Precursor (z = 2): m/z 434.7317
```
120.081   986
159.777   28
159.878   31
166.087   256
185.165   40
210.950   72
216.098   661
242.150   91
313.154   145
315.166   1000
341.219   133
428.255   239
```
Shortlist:
1. SQVLQFF | almost certain, 98%
Mods: none | Calculated monoisotopic mass: 867.4491 Da | Mass error: -0.2 ppm | Intensity explained: 95% | From protein: Platelet glycoprotein 4 (CD36, P16671) | Position in protein: 261-267 | Species: Homo sapiens | Observed mass: 867.449 Da | Order taken from the database: S1-Q2
Assignments: 120.08: F immonium, 166.09: y1, 216.10: b2, 242.15: int LQ, 313.15: y2, 315.17: b3, 341.22: int QVL, 428.26: b4

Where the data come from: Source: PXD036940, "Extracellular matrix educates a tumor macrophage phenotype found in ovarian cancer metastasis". The sample originates from Homo sapiens. Conditions of this sample: clinical group: ovarian cancer metastasis; extract: ECM enrichment, urea solubilization, trypsin digest. Protein cleavage by trypsin. Instrument: Q Exactive.